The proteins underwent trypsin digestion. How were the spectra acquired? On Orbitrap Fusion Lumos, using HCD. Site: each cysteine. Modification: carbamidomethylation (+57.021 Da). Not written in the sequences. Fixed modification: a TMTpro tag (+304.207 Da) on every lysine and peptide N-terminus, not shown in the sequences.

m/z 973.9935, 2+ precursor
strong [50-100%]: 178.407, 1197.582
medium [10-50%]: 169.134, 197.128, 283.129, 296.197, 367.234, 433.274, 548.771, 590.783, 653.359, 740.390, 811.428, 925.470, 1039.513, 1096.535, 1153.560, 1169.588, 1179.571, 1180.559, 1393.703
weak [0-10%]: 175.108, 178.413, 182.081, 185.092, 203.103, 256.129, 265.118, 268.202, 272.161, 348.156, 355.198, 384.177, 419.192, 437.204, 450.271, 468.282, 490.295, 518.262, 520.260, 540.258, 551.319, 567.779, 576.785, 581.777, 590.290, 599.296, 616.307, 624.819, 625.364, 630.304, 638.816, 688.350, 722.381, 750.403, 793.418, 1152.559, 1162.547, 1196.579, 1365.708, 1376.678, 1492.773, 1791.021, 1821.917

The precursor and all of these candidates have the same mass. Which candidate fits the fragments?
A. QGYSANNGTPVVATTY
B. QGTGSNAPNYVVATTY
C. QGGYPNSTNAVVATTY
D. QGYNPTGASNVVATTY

Candidate A: QGYSANNGTPVVATTY. Totals of matched b and y ions: 15 for A, 8 for B, 8 for C and 9 for D.

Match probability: 0.99
Peak labels:
| m/z | ion |
|---|---|
| 169.134 | internal PV-CO |
| 175.108 | internal TT-CO |
| 182.081 | y1+ |
| 185.092 | internal TT-H2O |
| 197.128 | internal PV |
| 203.103 | internal TT |
| 256.129 | internal GTP |
| 265.118 | y2-H2O+ |
| 272.161 | internal VAT |
| 283.129 | y2+ |
| 296.197 | internal PVV |
| 355.198 | internal GTPV |
| 367.234 | internal PVVA |
| 384.177 | y3+ |
| 433.274 | b1+ |
| 437.204 | y4-H2O+ |
| 468.282 | internal PVVAT |
| 490.295 | b2+ |
| 625.364 | a3+ |
| 653.359 | b3+ |
| 722.381 | b4-H2O+ |
| 740.390 | b4+ |
| 750.403 | y7+ |
| 793.418 | b5-H2O+ |
| 811.428 | b5+ |
| 925.470 | b6+ |
| 1039.513 | b7+ |
| 1096.535 | b8+ |
| 1169.588 | a9+ |
| 1179.571 | b9-H2O+ |
| 1180.559 | b9-NH3+ |
| 1197.582 | b9+ |
| 1365.708 | a11+ |
| 1376.678 | b11-NH3+ |
| 1393.703 | b11+ |
| 1492.773 | b12+ |